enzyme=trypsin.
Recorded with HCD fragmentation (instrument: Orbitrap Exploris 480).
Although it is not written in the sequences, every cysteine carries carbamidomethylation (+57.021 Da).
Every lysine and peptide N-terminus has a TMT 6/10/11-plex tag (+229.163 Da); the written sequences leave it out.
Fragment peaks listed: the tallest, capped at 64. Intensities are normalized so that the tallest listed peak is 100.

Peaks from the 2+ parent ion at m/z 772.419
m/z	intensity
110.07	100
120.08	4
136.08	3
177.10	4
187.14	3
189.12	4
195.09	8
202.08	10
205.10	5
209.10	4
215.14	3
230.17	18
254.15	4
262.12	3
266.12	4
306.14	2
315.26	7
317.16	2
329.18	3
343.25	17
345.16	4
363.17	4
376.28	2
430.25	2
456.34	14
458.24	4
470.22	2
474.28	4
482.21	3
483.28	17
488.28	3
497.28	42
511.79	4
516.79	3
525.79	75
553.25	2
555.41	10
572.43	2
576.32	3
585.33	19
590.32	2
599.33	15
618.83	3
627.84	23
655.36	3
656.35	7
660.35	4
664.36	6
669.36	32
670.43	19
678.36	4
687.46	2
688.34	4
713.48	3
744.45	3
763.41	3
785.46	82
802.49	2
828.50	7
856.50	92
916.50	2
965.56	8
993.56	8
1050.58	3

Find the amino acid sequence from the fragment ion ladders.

The 2+ precursor at m/z 772.419 corresponds to a neutral mass of 1542.823 Da.

Start at 1.007 (a proton) and follow the b series from the N-terminus:
b1 343.25: +342.24 = L/I with the terminal +229.16
b2 456.34: +113.09 = L/I
b3 555.41: +99.07 = V
b4 670.43: +115.02 = D
b5 785.46: +115.03 = D
b6 856.50: +71.04 = A
b7 993.56: +137.06 = H
b8 1050.58: +57.02 = G
MH+ - H2O - last b ion: 475.24 = a stretch of undetermined residues

That gives LLVDDAHG<gap 475.24>; these steps do not settle the rest. Mass does not tell L from I, so L stands for either.

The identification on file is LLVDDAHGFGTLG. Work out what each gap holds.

The gap of 475.24 is FGTLG, calculated 475.243.
The whole peptide comes to 1542.824 Da, against 1542.823 measured.

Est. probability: 99%
Peak annotations: immonium H (110.07), immonium F (120.08), internal GF-CO (177.10), internal TL-CO (187.14), y2 (189.12), internal HG (195.09), internal GF (205.10), internal AH (209.10), internal TL (215.14), intact tag (230.17), internal GFG (262.12), internal AHG (266.12), internal FGT (306.14), a1 (315.26), y4-H2O (329.18), b1 (343.25), internal GFGT (363.17), b2 (456.34), b7-H2O++ (488.28), b7++ (497.28), b8-H2O++ (516.79), b8++ (525.79), b3 (555.41), b9-H2O++ (590.32), b9++ (599.33), b10-H2O++ (618.83), b10++ (627.84), b11-H2O++ (669.36), b4 (670.43), b11++ (678.36), y7 (688.34), prec-H2O++ (763.41), b5 (785.46), a6 (828.50), b6 (856.50), a7 (965.56), b7 (993.56), b8 (1050.58)